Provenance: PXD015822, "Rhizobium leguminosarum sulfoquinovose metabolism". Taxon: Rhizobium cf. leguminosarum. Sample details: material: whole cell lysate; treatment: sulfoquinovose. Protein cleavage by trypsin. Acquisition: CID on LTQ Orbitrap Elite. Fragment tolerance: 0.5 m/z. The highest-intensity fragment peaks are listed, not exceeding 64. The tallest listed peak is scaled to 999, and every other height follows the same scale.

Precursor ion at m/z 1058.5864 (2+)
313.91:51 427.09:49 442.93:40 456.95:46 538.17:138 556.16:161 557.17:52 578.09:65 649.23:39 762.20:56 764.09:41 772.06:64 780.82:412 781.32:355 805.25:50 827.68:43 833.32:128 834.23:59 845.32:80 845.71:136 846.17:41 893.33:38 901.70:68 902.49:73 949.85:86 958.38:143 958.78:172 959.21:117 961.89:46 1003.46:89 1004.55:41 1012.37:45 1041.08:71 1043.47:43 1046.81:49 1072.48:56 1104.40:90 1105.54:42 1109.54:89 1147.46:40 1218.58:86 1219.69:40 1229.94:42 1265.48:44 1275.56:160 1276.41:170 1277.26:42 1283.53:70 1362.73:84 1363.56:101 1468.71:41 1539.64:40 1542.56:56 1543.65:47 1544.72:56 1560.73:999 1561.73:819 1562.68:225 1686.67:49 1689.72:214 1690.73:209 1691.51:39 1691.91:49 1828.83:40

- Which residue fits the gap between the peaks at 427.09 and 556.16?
  The residue mass of glutamate (E) is 129.04, which matches the gap of 129.07.

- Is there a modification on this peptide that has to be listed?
  No, nothing to report.

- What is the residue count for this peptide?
  The peptide is 22 residues long.

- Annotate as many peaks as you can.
  578.09 → y6
649.23 → y7
762.20 → y8
833.32 → y9
1003.46 → y11
1104.40 → y12
1218.58 → y13
1275.56 → y14
1362.73 → y15
1560.73 → y17
780.82 → y17^2+
1689.72 → y18
845.71 → y18^2+
958.78 → y20^2+
427.09 → b4
556.16 → b5
1012.37 → b10
1283.53 → b13
538.17 → b5-H2O
1265.48 → b13-H2O
557.17 → b5 isotope
834.23 → y9 isotope
1004.55 → y11 isotope
1105.54 → y12 isotope
1219.69 → y13 isotope
1561.73 → y17 isotope
1690.73 → y18 isotope

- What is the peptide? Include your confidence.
  TVLIEPTSGNTGIALAFAAAAK
Probability: 99%

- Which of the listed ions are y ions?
  y6, y7, y8, y9, y11, y12, y13, y14, y15, y17, y18 and y20.